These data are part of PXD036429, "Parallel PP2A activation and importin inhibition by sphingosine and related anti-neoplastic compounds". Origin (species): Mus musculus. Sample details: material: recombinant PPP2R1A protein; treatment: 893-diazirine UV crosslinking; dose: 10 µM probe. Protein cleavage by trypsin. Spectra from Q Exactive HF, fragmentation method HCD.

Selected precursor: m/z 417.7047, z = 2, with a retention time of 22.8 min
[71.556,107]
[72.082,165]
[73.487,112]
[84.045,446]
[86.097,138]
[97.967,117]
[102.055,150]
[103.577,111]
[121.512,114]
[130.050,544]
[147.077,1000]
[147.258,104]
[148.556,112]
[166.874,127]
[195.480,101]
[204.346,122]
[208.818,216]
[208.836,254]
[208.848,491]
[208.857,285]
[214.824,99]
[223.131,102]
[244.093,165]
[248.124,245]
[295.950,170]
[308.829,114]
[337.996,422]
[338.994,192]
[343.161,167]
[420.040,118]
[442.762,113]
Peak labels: 147.077 (y1 +Q), 248.124 (y2 +T), 244.093 (b2 +EN), 343.161 (b3 +V), 130.050 (y1-NH3), 102.055 (a1), 72.082 (immonium V), 84.045 (immonium E-H2O), 86.097 (immonium L/I)
Leading candidate: ENVIMTQ (80%) or NEVIMTQ (5%)
The peaks leave doubt about the order of one residue pair.
Neutral mass: 833.395 Da